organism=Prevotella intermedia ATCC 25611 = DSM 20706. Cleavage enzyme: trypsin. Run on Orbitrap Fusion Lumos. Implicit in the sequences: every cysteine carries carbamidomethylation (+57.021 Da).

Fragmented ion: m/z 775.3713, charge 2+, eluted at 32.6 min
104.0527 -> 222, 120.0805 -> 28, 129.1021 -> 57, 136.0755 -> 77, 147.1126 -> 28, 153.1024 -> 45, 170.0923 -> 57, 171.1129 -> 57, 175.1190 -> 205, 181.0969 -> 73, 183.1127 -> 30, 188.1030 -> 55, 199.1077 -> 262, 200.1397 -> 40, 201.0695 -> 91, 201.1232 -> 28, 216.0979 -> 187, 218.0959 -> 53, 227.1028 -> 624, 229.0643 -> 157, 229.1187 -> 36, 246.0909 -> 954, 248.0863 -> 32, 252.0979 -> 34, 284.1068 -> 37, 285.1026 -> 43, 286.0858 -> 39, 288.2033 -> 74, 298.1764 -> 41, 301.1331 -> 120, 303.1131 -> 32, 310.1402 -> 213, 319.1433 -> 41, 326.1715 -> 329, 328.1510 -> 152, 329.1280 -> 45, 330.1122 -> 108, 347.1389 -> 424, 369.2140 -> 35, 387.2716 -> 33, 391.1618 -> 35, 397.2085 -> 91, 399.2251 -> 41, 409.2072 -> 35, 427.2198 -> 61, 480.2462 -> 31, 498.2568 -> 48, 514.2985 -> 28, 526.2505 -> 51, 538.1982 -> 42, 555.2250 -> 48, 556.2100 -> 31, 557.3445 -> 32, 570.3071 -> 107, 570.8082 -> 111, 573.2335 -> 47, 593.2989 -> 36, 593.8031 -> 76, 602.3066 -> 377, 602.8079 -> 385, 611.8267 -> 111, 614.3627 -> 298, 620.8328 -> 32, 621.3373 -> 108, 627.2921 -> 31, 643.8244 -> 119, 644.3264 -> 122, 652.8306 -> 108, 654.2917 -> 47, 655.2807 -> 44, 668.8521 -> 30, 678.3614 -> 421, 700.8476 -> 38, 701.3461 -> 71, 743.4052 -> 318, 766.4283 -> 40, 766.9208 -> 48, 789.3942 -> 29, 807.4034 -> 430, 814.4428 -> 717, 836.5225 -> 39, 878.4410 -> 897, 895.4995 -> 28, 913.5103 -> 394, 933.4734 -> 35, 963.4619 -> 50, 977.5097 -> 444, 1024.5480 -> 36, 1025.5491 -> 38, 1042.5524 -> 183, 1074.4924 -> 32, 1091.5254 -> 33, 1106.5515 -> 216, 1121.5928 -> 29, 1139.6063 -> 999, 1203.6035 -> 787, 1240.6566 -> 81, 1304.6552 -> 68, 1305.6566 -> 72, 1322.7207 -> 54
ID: MNTPEVAEGSM(ox)VLR
Probability correct: 99%
Modifications: oxidation on M11 | Formula: C63H108N18O23S2 | Precursor error: +0.3 ppm | Backbone bonds with an ion: 11 of 13
Fragment assignments: 104.0527 imm M, 171.1129 int(VA), 175.1190 y1, 181.0969 int(TP-H2O), 188.1030 int(NT-CO), 199.1077 int(TP), 201.1232 int(EV-CO), 216.0979 int(NT), 218.0959 a2, 227.1028 int(PE), 229.0643 b2-NH3, 229.1187 int(EV), 246.0909 b2, 288.2033 y2, 310.1402 int(TPE-H2O), 319.1433 a3, 326.1715 int(PEV), 328.1510 int(TPE), 329.1280 b3-H2O, 330.1122 b3-NH3, 347.1389 b3, 387.2716 y3, 391.1618 int(GSM(ox)V), 397.2085 int(PEVA), 427.2198 int(TPEV), 526.2505 int(PEVAE), 555.2250 b5-H2O, 556.2100 b5-NH3, 557.3445 y5-CH4SO, 570.3071 y11-CH4SO 2+, 570.8082 y11-CH4SO 2+ isotope, 573.2335 b5, 593.2989 y11-H2O 2+, 602.3066 y11 2+, 602.8079 y11 2+ isotope, 614.3627 y6-CH4SO, 620.8328 y12-CH4SO 2+, 621.3373 y5, 643.8244 y12-H2O 2+, 644.3264 y12-H2O 2+ isotope, 652.8306 y12 2+, 654.2917 b6-H2O, 655.2807 b6-NH3, 678.3614 y6, 700.8476 y13-H2O 2+, 743.4052 y7-CH4SO, 789.3942 y7-H2O, 807.4034 y7, 814.4428 y8-CH4SO, 878.4410 y8, 913.5103 y9-CH4SO, 977.5097 y9, 1042.5524 y10-CH4SO, 1106.5515 y10, 1139.6063 y11-CH4SO, 1203.6035 y11, 1240.6566 y12-CH4SO, 1304.6552 y12, 1305.6566 y12 isotope